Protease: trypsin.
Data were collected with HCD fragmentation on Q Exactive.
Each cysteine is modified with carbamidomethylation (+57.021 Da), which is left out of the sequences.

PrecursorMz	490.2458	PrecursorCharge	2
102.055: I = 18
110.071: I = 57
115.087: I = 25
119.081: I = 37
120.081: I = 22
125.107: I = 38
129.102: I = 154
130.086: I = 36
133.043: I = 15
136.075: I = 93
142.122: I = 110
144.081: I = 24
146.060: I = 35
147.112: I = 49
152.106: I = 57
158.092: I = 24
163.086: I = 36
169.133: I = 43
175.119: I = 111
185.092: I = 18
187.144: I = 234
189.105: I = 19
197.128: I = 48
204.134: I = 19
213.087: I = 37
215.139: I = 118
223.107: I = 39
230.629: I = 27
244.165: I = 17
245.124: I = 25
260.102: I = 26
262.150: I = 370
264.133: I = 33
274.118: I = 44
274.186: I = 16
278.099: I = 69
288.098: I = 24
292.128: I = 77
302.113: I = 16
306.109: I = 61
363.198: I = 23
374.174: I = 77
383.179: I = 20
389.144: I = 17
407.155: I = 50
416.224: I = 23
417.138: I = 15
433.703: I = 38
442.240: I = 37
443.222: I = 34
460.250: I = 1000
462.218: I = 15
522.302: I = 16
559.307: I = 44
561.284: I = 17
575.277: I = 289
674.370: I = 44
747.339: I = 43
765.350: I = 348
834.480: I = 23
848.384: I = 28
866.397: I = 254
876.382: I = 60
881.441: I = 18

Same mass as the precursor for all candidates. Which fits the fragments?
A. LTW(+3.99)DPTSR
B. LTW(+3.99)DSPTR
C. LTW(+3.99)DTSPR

A, peptide LTW(+3.99)DPTSR. Totals of matched b and y ions: 11 for A, 9 for B and 9 for C.

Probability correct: 90%
Fragment annotation:
| m/z | ion |
|---|---|
| 158.092 | y1-NH3+ |
| 175.119 | y1+ |
| 185.092 | int(DP-CO) |
| 187.144 | a2+ |
| 197.128 | b2-H2O+ |
| 213.087 | int(DP) |
| 215.139 | b2+ |
| 230.629 | y4++ |
| 245.124 | y2-NH3+ |
| 262.150 | y2+ |
| 264.133 | int(TW(+3.99)-CO) |
| 274.118 | int(TW(+3.99)-H2O) |
| 292.128 | int(TW(+3.99)) |
| 306.109 | int(W(+3.99)D) |
| 363.198 | y3+ |
| 374.174 | y6-H2O++ |
| 383.179 | y6++ |
| 389.144 | int(TW(+3.99)D-H2O) |
| 407.155 | int(TW(+3.99)D) |
| 433.703 | y7++ |
| 442.240 | y4-H2O+ |
| 443.222 | y4-NH3+ |
| 460.250 | y4+ |
| 575.277 | y5+ |
| 747.339 | y6-H2O+ |
| 765.350 | y6+ |
| 848.384 | y7-H2O+ |
| 866.397 | y7+ |